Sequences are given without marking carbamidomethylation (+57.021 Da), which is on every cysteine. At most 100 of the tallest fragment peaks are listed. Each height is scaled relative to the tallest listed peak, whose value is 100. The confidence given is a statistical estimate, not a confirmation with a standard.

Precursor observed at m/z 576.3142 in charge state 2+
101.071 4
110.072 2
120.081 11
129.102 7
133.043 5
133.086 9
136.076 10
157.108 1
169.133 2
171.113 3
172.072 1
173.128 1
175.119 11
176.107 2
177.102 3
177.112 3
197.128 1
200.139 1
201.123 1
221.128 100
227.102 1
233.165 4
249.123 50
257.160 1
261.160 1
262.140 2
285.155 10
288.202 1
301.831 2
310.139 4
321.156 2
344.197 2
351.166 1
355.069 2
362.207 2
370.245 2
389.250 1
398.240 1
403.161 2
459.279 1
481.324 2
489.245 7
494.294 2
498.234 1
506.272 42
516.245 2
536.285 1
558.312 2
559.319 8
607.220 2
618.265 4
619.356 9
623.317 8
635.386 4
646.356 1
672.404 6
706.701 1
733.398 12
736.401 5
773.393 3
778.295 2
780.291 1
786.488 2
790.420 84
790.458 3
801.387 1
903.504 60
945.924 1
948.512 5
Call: TFIGNLPAYR (confident)
Molecular formula: C54H82N14O14
Theoretical neutral mass: 1150.6135 Da
Precursor error: +0.3 ppm
Matched intensity: 78%
Backbone bonds with an ion: 6 of 9
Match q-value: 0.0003
Source protein: Photosystem I reaction center subunit XI (psaL, P37277)
Residues: 32-41
Measured neutral mass: 1150.614 Da
Residues whose order the peaks leave open: T1-F2, P7-Y9
What each peak is: 120.08 F immonium, 136.08 Y immonium, 157.11 y1-H2O, 171.11 IG internal, 172.07 GN internal, 175.12 y1, 221.13 a2, 233.17 FI-CO internal, 249.12 b2, 261.16 FI internal, 285.16 IGN internal, 321.16 y2-NH3, 344.20 b3-H2O, 362.21 b3, 398.24 IGNL internal, 489.25 y4-NH3, 506.27 y4, 516.25 b5-NH3, 619.36 y5, 646.36 b6, 733.40 y6, 773.39 y7-NH3, 790.42 y7, 903.50 y8

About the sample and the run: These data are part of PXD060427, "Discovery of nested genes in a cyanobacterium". The sample was taken from Synechocystis sp. PCC 6803. The sample: strain: PCC 6803; material: cells; genotype: wild type with plasmid pVZ322S expressing Slr1079-3xFLAG; treatment: bait: Slr1079-3xFLAG; time: 24 h after rhamnose induction; medium: CD medium (high-density cultivation); extract: anti-FLAG co-immunoprecipitation eluate. Digest: trypsin. Spectra were acquired on Q Exactive HF. Fragment peaks have been charge-reduced to 1+ wherever their charge could be determined.